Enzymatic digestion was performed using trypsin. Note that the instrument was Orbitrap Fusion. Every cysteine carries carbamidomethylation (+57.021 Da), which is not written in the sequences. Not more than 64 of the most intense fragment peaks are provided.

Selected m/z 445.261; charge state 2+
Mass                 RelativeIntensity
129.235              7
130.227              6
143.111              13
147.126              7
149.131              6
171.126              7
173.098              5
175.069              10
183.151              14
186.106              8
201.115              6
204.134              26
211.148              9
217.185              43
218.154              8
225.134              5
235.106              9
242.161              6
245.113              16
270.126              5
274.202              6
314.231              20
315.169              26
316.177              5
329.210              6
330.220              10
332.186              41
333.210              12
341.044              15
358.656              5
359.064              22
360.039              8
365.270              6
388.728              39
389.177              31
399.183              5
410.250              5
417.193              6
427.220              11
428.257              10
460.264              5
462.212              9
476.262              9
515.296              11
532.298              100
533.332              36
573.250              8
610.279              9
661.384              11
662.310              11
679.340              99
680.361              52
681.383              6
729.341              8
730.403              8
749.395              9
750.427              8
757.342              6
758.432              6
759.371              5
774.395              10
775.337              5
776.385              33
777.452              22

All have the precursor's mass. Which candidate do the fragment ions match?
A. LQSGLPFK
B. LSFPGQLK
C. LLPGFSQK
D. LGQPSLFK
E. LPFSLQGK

The peptide is LPFSLQGK (E). Number of matched b and y ions: 1 for A, 1 for B, 2 for C, 1 for D and 5 for E.

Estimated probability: 0.99
Fragment annotation: a2 at 183.15, y2 at 204.13, b2 at 211.15, y3-NH3 at 315.17, y3-NH3 13C at 316.18, a3 at 330.22, y3 at 332.19, y7^2 at 388.73, b4-H2O at 427.22, y4-NH3 at 428.26, y5-NH3 at 515.30, y5 at 532.30, y6-H2O at 661.38, y7-H2O at 758.43